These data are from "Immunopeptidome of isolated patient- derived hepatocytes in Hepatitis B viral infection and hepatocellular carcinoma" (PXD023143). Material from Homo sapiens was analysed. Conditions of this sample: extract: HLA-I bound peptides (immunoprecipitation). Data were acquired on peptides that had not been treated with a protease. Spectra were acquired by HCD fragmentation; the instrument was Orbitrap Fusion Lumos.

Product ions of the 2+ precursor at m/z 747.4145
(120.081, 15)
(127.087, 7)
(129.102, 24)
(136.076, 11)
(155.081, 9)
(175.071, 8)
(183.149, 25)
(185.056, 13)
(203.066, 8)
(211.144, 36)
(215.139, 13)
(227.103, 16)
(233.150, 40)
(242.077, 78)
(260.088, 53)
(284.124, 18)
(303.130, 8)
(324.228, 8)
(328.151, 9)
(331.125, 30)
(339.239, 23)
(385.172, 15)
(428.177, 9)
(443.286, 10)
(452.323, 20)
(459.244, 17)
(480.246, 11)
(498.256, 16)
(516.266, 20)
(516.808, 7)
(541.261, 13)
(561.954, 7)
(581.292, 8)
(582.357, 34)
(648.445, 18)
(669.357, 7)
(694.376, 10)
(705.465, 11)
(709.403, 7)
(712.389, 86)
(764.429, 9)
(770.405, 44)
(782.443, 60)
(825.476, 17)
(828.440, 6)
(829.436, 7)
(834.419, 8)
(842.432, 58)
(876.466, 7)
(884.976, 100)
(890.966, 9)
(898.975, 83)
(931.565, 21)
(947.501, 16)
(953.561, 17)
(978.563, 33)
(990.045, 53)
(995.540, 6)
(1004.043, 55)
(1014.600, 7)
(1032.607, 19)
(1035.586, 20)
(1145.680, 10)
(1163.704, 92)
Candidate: DSGAPIKIPVGPETL (0.99)
Theoretical neutral mass: 1492.8137 Da
Precursor mass error: +0.5 ppm
Protein match: ATP synthase F(1) complex subunit beta, mitochondrial (ATP5F1B, P06576)
Position in protein: 127-141
Neutral mass: 1492.814 Da
Order not shown by the fragments: D1-S2, P9-V10, P12-E13, T14-L15
Interpreted peaks: 127.087: int(GP-CO) | 155.081: int(GP) | 175.071: a2 | 183.149: int(PI-CO) | 185.056: b2-H2O | 203.066: b2 | 211.144: int(PI) | 215.139: y2-H2O | 227.103: int(PE) | 233.150: y2 | 242.077: b3-H2O | 260.088: b3 | 284.124: int(GPE) | 303.130: a4 | 328.151: int(PET) | 331.125: b4 | 339.239: int(PIK) | 385.172: int(GPET) | 428.177: b5 | 452.323: int(PIKI) | 459.244: y4 | 480.246: int(PVGPE) | 498.256: y5-H2O | 516.266: y5 | 541.261: b6 | 581.292: int(PVGPET) | 582.357: y11++ | 648.445: int(PIKIPV) | 669.357: b7 | 694.376: y7-H2O | 712.389: y7 | 764.429: b8-H2O | 782.443: b8 | 825.476: y8 | 953.561: y9 | 978.563: b10 | 1035.586: b11 | 1163.704: y11